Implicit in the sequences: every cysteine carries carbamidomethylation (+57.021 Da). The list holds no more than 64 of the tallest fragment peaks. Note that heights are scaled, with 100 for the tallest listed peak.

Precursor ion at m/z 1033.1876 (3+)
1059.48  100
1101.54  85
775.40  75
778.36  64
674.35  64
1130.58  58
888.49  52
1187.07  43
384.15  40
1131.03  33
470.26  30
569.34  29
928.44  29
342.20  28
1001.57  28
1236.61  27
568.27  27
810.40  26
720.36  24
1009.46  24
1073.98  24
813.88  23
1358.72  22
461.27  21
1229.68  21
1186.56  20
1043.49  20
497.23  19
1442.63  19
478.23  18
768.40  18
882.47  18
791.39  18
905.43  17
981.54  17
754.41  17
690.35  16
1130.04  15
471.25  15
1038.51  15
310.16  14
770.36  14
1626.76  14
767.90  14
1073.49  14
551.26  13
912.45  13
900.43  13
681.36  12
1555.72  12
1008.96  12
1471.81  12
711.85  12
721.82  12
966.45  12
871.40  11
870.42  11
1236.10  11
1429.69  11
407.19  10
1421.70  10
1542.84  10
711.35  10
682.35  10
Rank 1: LPENVEMVM(ox)PGDNIAIEVELITPVAMEK
ID confidence: 55%
Not ruled out: LPENVEM(ox)VMPGDNIAIEVELITPVAMEK (prob. 45%)
These differ only in where the modification sits.
Observed mass: 3096.541 Da
Fragment assignments, assuming the first: 1059.48 -> b(9), 775.40 -> y(7), 674.35 -> y(6), 888.49 -> y(8), 384.15 -> int(PGDN), 342.20 -> int(IEV), 1001.57 -> y(9), 568.27 -> int(PGDNIA), 1358.72 -> y(12), 1229.68 -> y(11), 497.23 -> int(PGDNI), 1442.63 -> b(13), 478.23 -> y(4), 1626.76 -> b(15), 912.45 -> b(8), 1555.72 -> b(14), 1471.81 -> y(13), 407.19 -> y(3), 1542.84 -> y(14)

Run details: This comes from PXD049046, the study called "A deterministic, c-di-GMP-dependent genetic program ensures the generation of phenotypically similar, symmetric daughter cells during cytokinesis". Organism: Myxococcus xanthus. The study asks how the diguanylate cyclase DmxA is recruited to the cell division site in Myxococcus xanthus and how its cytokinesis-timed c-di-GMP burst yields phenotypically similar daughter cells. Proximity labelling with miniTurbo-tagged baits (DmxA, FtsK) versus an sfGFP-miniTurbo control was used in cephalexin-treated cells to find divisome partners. Conditions of this sample: material: cells; treatment: biotin 100 µM and cephalexin 35 µg/ml; time: 4 h; medium: 1% CTT liquid medium; extract: streptavidin enrichment of biotinylated proteins, on-bead tryptic digest. The digest was prepared with trypsin. The instrument was Orbitrap Exploris 480, and the fragmentation method was HCD.